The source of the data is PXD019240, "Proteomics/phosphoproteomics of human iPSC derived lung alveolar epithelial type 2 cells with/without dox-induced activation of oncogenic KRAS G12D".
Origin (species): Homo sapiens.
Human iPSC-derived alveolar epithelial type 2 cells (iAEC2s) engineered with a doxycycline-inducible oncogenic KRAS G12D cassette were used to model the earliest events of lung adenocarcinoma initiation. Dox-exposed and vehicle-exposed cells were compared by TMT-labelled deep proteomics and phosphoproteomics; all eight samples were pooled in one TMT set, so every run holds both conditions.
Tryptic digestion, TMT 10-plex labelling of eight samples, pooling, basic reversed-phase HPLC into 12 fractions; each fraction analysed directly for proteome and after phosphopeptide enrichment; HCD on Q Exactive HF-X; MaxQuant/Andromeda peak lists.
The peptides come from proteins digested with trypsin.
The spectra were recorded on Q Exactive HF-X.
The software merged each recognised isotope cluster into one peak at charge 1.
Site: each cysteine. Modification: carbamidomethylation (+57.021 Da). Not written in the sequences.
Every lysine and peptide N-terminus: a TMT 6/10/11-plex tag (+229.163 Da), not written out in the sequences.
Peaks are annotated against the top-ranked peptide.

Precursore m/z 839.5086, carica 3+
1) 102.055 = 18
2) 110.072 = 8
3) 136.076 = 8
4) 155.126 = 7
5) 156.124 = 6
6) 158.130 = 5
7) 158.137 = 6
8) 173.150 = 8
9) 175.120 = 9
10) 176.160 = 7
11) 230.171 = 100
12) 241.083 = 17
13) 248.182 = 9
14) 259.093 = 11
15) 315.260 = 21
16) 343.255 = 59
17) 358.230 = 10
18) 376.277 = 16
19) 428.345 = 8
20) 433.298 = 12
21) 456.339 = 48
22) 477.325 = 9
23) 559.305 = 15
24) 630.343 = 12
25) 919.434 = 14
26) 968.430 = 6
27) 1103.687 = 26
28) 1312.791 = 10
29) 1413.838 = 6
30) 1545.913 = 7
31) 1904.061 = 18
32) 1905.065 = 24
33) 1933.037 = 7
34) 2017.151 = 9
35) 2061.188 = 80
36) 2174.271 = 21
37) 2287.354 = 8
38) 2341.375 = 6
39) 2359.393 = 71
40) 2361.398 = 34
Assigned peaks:
376.277,y1
433.298,y2
1103.687,y6
2061.188,y13
2174.271,y14
343.255,b1
456.339,b2
1312.791,b8
1413.838,b9
315.260,a1
428.345,a2
102.055,imm. E
230.171,intact tag
Best hit: IIPGSKEETPSKEGK 90%
PTMs: only the fixed ones | Chemical formula: C101[13C]16H198N22[15N]4O33 | Precursor error: +0.3 ppm | Intensity explained: 55% | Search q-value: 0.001 | Protein's organism: Homo sapiens | Order not shown by the fragments: P3-E8, P10-E13